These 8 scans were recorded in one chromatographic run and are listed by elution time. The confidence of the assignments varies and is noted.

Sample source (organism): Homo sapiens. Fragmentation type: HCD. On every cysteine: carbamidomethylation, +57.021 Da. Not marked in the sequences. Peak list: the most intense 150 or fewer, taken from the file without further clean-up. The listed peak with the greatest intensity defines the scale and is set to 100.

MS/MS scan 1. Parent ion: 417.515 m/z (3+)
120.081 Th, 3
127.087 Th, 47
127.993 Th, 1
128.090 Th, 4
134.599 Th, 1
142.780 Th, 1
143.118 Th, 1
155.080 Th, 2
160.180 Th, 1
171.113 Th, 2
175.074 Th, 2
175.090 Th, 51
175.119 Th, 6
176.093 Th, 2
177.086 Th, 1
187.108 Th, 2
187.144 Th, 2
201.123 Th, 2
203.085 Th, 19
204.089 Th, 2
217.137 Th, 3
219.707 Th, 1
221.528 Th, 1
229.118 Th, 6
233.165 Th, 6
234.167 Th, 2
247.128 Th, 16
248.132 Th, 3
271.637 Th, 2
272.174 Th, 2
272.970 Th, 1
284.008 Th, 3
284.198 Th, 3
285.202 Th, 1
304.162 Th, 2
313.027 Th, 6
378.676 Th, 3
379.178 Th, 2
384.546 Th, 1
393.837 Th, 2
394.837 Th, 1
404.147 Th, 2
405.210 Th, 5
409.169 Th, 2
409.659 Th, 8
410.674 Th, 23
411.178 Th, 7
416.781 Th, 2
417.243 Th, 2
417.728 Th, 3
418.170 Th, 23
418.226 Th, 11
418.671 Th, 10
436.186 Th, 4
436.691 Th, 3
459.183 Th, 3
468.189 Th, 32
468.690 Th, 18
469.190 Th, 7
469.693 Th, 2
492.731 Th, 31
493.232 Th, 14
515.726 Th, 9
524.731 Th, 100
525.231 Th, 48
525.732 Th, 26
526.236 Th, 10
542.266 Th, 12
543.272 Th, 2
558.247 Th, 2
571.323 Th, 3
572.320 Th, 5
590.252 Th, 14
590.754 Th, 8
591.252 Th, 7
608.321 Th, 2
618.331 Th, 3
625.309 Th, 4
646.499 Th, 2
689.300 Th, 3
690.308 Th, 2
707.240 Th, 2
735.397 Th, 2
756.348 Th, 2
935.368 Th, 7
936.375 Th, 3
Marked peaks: y1 (175.119), y2 (304.162), y3 (405.210), y4 (542.266), y4^2 (271.637), y5 (689.300), y6^2 (410.674), y7 (935.368), y7^2 (468.189), y8^2 (524.731), y9^2 (590.252), y9^3 (393.837), b2 (203.085), y5-64 (625.309), y6-64 (756.348), y6-64^2 (378.676), y7-64^2 (436.186), y7-18^2 (459.183), y8-64^2 (492.731), y8-18^2 (515.726), a2 (175.090), internal LD-28 (201.123), internal LD (229.118), a2 13C (176.093), b2 13C (204.089), y6-64^2 13C (379.178), y6^2 13C (411.178), y7-64^2 13C (436.691), y7^2 13C (468.690), y7^2 13C2 (469.190), y7^2 13C3 (469.693), y8-64^2 13C (493.232), y8^2 13C (525.231), y8^2 13C2 (525.732), y8^2 13C3 (526.236), y4 13C (543.272), y9^2 13C (590.754), y9^2 13C2 (591.252), y5 13C (690.308), y7 13C (936.375)
Interpretation: AMLDMM[Oxidation]HTER
How sure: 90%
Alternatives: AMLDM[Oxidation]MHTER, probability 10%

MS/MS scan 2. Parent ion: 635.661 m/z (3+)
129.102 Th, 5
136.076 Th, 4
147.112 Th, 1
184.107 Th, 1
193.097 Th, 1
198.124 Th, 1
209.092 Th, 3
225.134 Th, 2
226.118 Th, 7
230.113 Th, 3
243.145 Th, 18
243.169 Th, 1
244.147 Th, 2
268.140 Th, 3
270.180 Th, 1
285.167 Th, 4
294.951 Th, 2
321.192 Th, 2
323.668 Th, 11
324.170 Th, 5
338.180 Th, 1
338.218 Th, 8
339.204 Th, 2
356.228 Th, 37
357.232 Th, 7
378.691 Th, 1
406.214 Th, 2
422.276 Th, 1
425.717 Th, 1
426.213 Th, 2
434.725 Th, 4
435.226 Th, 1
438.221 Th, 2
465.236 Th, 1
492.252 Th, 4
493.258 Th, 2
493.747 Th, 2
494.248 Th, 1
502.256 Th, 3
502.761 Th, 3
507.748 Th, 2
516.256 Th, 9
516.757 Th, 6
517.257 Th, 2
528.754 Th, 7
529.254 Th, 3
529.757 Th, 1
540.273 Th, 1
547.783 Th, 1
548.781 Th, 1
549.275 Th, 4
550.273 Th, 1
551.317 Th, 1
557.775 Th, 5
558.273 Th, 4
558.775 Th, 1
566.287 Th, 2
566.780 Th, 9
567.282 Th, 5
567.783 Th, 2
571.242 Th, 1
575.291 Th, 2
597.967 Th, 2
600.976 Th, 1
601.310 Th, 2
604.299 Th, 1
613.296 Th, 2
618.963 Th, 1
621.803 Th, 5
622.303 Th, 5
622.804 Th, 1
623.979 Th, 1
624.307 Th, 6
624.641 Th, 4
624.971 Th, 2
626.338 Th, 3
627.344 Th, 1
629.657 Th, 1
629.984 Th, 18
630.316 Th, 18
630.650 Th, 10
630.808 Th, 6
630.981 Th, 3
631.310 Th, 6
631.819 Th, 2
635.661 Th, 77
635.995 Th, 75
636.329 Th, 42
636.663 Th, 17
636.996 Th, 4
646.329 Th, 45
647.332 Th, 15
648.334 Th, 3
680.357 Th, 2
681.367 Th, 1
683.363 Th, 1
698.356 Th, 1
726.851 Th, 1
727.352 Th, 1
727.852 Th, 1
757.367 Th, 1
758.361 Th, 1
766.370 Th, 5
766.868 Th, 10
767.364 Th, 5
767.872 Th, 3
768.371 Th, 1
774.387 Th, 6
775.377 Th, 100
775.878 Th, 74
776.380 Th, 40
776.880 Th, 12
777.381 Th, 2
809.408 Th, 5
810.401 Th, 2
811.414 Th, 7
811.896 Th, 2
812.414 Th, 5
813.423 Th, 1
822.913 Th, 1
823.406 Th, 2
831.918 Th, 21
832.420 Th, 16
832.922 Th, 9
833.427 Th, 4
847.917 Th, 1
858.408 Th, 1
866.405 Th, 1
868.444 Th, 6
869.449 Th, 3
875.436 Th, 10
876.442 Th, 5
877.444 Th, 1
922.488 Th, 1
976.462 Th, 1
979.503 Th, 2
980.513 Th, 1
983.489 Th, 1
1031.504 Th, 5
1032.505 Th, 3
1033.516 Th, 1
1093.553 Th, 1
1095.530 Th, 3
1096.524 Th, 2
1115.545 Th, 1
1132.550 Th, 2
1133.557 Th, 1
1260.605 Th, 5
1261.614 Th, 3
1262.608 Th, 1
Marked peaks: y1 (147.112), y3 (422.276), y4 (551.317), y5 (680.357), y6 (809.408), y7 (922.488), y8 (979.503), y9 (1093.553), y10^2 (604.299), y13^2 (726.851), y14^2 (775.377), y14^3 (517.257), y15^2 (831.918), b2 (243.145), b3 (356.228), b10 (983.489), b10^2 (492.252), y1-18 (129.102), y14-18^2 (766.370), y14-17^2 (766.868), y15-18^2 (822.913), y15-17^2 (823.406), b2-18 (225.134), b2-17 (226.118), b3-18 (338.218), b3-17 (339.204), b11-17^2 (540.273), prec-18^3 (629.657), prec-17^3 (629.984), prec^3 (635.661), b2 13C (244.147), b3 13C (357.232), prec-17^3 13C (630.316), prec-17^3 13C2 (630.650), prec-17^3 13C3 (630.981), prec^3 13C (635.995), prec^3 13C2 (636.329), prec^3 13C3 (636.663), y5 13C (681.367), y14-17^2 13C (767.364), y14-17^2 13C2 (767.872), y14-17^2 13C3 (768.371), y14^2 13C (775.878), y14^2 13C2 (776.380), y14^2 13C3 (776.880), y15^2 13C (832.420), y15^2 13C2 (832.922), y15^2 13C3 (833.427), y8 13C (980.513)
Interpretation: NKIPGTSNNGLEEEFKK
How sure: 99%
Alternatives: none found

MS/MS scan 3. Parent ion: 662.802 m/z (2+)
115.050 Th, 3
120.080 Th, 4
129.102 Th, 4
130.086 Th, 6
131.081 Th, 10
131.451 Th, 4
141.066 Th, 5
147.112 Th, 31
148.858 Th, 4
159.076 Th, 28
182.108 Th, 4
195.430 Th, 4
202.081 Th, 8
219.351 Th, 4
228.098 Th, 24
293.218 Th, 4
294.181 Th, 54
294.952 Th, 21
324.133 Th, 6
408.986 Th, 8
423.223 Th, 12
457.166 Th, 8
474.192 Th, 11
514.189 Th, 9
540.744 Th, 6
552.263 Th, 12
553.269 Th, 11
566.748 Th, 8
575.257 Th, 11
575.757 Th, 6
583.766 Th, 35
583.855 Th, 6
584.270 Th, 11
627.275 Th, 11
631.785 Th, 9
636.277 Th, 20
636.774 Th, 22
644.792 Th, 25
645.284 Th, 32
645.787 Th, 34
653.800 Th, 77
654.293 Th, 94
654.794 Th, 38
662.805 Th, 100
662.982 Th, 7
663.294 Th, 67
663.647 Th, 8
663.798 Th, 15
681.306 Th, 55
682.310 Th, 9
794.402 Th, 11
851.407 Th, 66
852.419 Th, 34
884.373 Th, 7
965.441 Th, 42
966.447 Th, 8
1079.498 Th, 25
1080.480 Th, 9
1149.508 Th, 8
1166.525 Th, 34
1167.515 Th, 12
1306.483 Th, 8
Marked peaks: y1 (147.112), y2 (294.181), y3 (423.223), y4 (552.263), y5 (681.306), y6 (794.402), y7 (851.407), y8 (965.441), y9 (1079.498), y10 (1166.525), y10^2 (583.766), b2 (159.076), b5 (474.192), y1-18 (129.102), y1-17 (130.086), y10-17 (1149.508), y10-17^2 (575.257), b2-18 (141.066), b3-18 (228.098), b5-17 (457.166), b6-17 (514.189), b7-17 (627.275), b9-18 (884.373), a2 (131.081), prec-18^2 (653.800), prec-17^2 (654.293), prec^2 (662.805), internal SN (202.081), F immonium (120.080), y10-17^2 13C (575.757), y10^2 13C (584.270), prec-17^2 13C (654.794), y5 13C (682.310), y8 13C (966.447)
Interpretation: GTSNNGLEEEFK
How sure: 99%
Alternatives: none found

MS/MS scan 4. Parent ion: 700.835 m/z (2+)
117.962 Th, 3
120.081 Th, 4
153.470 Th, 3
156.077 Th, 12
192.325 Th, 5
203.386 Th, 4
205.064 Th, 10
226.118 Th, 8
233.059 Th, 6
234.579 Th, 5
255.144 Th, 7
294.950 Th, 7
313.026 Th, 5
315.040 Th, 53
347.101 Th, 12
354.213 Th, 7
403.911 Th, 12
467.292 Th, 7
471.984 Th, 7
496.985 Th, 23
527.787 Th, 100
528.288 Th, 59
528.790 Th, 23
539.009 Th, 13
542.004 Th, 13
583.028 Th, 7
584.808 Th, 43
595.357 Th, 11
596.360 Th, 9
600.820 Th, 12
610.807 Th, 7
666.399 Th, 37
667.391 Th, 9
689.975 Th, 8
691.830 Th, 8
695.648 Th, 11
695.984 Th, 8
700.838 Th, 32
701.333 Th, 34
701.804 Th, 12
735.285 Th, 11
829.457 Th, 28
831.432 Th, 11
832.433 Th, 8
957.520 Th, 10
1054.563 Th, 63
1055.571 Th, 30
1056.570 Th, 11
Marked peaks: y1 (156.077), y2 (255.144), y3 (354.213), y4 (467.292), y6 (595.357), y7 (666.399), y8 (829.457), y9 (957.520), y10 (1054.563), y10^2 (527.787), b3 (347.101), b6 (735.285), prec-18^2 (691.830), prec^2 (700.838), internal PQ (226.118), y10^2 13C (528.288), y10^2 13C2 (528.790), y6 13C (596.360), prec^2 13C (701.333), y10 13C (1055.571), y10 13C2 (1056.570)
Interpretation: ACN[Deamidated]PQYAGAIVVH
How sure: 99%
Alternatives: none found

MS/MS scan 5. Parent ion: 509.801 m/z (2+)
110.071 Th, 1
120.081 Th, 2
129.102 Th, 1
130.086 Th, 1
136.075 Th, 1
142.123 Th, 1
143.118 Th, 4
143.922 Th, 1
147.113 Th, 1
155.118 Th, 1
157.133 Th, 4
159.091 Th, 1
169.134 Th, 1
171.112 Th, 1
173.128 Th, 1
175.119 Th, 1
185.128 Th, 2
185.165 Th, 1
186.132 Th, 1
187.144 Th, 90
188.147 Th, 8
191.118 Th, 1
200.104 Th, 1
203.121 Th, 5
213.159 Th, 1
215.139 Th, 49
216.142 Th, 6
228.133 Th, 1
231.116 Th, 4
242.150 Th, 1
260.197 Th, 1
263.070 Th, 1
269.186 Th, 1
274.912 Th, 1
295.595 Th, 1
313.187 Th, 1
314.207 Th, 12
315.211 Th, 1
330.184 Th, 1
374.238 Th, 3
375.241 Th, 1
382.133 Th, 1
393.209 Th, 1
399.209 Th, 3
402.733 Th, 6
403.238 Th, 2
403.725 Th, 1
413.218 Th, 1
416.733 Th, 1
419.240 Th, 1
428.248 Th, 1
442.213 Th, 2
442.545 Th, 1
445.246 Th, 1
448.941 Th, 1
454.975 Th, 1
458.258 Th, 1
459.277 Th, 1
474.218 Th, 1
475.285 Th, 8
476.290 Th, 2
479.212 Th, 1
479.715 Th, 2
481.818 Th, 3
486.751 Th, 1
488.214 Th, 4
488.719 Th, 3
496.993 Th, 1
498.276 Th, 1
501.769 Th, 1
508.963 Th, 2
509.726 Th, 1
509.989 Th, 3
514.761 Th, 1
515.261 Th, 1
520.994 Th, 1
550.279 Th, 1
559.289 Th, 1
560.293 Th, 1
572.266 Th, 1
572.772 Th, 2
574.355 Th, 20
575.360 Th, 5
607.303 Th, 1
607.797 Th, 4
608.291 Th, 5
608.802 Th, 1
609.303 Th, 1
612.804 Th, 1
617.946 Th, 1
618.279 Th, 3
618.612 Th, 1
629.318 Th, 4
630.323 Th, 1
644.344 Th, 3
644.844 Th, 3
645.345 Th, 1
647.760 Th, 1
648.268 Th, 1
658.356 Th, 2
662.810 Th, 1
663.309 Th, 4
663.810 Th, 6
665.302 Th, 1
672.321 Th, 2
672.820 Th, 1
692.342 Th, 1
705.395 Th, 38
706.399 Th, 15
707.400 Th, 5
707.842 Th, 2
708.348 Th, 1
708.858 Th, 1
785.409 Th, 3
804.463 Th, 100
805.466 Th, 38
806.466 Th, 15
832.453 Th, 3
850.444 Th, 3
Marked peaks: y1 (147.113), y2 (260.197), y3 (374.238), y4 (475.285), y5 (574.355), y6 (705.395), y7 (804.463), y7^2 (402.733), y8^2 (459.277), b2 (215.139), b3 (314.207), b4 (445.246), y1-18 (129.102), y1-17 (130.086), y4-17 (458.258), a2 (187.144), internal IV-28 (185.165), internal VM-28 (203.121), internal IV (213.159), internal NL (228.133), internal VM (231.116), internal VMV (330.184), internal VTNL (428.248), a2 13C (188.147), b2 13C (216.142), b3 13C (315.211), y3 13C (375.241), y7^2 13C (403.238), y4 13C (476.290), y5 13C (575.360), y6 13C (706.399), y6 13C2 (707.400), y7 13C (805.466), y7 13C2 (806.466)
Interpretation: TIVMVTNLK
How sure: 99%
Alternatives: none found

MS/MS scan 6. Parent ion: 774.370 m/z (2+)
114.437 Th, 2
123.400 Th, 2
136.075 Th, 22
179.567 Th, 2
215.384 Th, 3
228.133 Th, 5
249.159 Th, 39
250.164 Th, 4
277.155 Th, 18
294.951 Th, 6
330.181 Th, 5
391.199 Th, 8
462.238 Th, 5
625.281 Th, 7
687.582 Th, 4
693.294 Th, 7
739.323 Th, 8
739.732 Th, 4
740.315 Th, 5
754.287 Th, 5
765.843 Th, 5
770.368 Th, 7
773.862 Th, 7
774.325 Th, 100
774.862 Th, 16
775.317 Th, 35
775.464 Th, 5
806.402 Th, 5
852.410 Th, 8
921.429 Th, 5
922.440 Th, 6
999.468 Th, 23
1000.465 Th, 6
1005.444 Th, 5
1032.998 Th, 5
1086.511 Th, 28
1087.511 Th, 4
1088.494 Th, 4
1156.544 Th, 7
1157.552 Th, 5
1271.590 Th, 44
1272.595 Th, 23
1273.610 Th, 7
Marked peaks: y5 (625.281), y6 (739.323), y7 (852.410), y8 (999.468), y9 (1086.511), y11 (1271.590), b2 (277.155), b3 (391.199), b4 (462.238), a2 (249.159), internal IN (228.133), Y immonium (136.075), a2 13C (250.164), y8 13C (1000.465), y9 13C (1087.511), y11 13C (1272.595)
Interpretation: YINASFINGYQ[Deamidated]EK
How sure: 70%
Alternatives: YINASFIN[Deamidated]GYQEK, probability 25%

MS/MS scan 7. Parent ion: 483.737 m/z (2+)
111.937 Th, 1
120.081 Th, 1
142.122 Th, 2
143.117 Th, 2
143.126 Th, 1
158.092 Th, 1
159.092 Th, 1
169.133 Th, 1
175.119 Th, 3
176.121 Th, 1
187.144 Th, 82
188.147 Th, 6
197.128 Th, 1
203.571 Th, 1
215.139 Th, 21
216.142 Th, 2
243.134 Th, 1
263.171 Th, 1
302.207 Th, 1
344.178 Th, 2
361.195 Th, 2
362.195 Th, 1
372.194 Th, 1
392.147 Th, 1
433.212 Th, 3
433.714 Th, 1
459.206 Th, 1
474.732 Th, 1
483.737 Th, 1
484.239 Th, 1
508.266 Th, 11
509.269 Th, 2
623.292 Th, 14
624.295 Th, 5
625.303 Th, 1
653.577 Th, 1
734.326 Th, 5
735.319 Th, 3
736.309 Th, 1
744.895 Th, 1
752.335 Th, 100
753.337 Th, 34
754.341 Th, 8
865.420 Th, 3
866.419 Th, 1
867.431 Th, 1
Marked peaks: y1 (175.119), y2 (361.195), y3 (508.266), y4 (623.292), y5 (752.335), y6 (865.420), y6^2 (433.212), b2 (215.139), b3 (344.178), b4 (459.206), y1-17 (158.092), y5-18 (734.326), b2-18 (197.128), a2 (187.144), prec-18^2 (474.732), prec^2 (483.737), internal IE (243.134), internal EDF (392.147), F immonium (120.081), W immonium (159.092), y1 13C (176.121), a2 13C (188.147), b2 13C (216.142), y2 13C (362.195), y6^2 13C (433.714), prec^2 13C (484.239), y3 13C (509.269), y4 13C (624.295), y4 13C2 (625.303), y5 13C (753.337), y5 13C2 (754.341), y6 13C (866.419)
Interpretation: TIEDFWR
How sure: 99%
Alternatives: none found

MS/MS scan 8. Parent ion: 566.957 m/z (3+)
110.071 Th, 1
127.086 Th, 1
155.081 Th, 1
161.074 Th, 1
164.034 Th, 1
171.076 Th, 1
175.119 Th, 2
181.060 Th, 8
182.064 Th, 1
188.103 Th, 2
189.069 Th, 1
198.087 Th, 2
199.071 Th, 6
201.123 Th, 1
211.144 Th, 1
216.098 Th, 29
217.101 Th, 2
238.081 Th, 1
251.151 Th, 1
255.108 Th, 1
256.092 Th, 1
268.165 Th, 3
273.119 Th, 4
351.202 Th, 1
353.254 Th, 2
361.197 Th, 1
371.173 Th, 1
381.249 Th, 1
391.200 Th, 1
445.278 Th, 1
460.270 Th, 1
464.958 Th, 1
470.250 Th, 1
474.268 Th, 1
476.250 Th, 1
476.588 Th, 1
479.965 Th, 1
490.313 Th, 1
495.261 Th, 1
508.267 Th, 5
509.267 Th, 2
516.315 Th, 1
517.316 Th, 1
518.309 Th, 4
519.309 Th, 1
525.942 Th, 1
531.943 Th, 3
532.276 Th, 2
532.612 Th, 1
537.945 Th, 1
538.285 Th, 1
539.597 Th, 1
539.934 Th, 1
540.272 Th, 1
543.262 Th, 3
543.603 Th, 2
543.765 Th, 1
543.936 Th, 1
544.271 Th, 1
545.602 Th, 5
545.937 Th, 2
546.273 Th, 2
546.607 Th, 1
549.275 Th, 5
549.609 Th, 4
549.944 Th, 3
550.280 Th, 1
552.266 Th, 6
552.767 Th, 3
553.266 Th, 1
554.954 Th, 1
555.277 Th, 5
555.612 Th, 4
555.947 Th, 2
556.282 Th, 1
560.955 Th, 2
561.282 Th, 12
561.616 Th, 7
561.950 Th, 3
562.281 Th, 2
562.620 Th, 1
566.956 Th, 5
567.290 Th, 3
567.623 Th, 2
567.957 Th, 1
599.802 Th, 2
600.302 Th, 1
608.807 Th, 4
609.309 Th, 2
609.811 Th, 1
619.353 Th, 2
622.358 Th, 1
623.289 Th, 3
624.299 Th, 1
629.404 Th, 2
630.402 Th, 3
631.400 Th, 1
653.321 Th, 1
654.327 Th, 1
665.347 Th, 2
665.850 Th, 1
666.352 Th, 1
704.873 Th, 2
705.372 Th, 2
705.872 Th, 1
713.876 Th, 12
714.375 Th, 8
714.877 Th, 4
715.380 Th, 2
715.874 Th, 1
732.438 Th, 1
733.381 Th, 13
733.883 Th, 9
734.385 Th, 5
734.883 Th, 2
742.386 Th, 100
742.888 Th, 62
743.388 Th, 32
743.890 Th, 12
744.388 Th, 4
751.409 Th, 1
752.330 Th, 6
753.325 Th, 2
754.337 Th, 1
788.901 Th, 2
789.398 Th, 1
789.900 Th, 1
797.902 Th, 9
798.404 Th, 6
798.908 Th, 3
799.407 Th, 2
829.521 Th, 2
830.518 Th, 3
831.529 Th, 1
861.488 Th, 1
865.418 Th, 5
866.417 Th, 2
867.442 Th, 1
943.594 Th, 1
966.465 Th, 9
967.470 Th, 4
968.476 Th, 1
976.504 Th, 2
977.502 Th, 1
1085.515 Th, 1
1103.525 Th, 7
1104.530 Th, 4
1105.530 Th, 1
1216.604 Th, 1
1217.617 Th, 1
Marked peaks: y1 (175.119), y2 (361.197), y3 (508.267), y4 (623.289), y5 (752.330), y6 (865.418), y7 (966.465), y8 (1103.525), y8^2 (552.266), y9 (1216.604), y9^2 (608.807), y10^2 (665.347), y11^2 (713.876), y11^3 (476.250), y12^2 (742.386), y12^3 (495.261), y13^3 (537.945), b2 (216.098), b3 (273.119), b9^2 (474.268), y8-18 (1085.515), y8-18^2 (543.262), y9-18^2 (599.802), y11-18^2 (704.873), y12-18^2 (733.381), y13-17^2 (797.902), b2-18 (198.087), b2-17 (199.071), b3-18 (255.108), b3-17 (256.092), a2 (188.103), prec-18^3 (560.955), prec-17^3 (561.282), prec^3 (566.956), internal GP-28 (127.086), internal GP (155.081), internal PL (211.144), internal LH (251.151), internal GPL (268.165), internal GPLL (381.249), H immonium (110.071), b2 13C (217.101), y11^3 13C (476.588), y3 13C (509.267), y8-18^2 13C (543.765), y8-18^2 13C2 (544.271), y8^2 13C (552.767), y8^2 13C2 (553.266), prec-17^3 13C (561.616), prec-17^3 13C2 (561.950), prec-17^3 13C3 (562.281), prec^3 13C (567.290), prec^3 13C2 (567.623), prec^3 13C3 (567.957), y9-18^2 13C (600.302), y9^2 13C (609.309), y9^2 13C2 (609.811), y10^2 13C (665.850), y10^2 13C2 (666.352), y11-18^2 13C (705.372), y11-18^2 13C2 (705.872), y11^2 13C (714.375), y11^2 13C2 (714.877), y11^2 13C3 (715.380), y12-18^2 13C (733.883), y12-18^2 13C2 (734.385), y12-18^2 13C3 (734.883), y12^2 13C (742.888), y12^2 13C2 (743.388), y12^2 13C3 (743.890), y13-17^2 13C (798.404), y13-17^2 13C2 (798.908), y13-17^2 13C3 (799.407), y6 13C (866.417), y7 13C (967.470), y7 13C2 (968.476), y8 13C (1104.530), y8 13C2 (1105.530), y9 13C (1217.617)
Interpretation: SQGPLLHTIEDFWR
How sure: 99%
Alternatives: none found